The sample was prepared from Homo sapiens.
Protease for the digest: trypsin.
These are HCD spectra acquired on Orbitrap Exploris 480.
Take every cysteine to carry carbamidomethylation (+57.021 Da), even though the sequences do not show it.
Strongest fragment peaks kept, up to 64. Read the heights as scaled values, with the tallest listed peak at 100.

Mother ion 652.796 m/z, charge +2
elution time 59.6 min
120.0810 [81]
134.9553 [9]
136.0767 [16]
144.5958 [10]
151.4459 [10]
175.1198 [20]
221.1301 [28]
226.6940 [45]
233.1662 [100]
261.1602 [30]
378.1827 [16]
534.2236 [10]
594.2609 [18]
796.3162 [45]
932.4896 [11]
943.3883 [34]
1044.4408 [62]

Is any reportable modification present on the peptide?
No.

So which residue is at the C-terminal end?
Residue: lysine (K).

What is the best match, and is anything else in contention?
FITFSDSECAK
Match probability: 99%

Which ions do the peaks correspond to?
y3 (378.1827) | y5 (594.2609) | y7 (796.3162) | y8 (943.3883) | y9 (1044.4408) | b2 (261.1602) | a2 (233.1662) | imm(F) (120.0810)

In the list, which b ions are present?
b2.

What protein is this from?
RNA-binding protein 39 (RBM39, Q14498), residues 295 to 305.

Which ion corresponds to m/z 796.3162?
m/z 796.3162 is labelled y7, which refers to the last 7 residues (SDSECAK), charge 1+.

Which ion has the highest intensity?
The peak at m/z 233.1662 belongs to a2, i.e. the first 2 residues (FI), charge 1+, minus CO.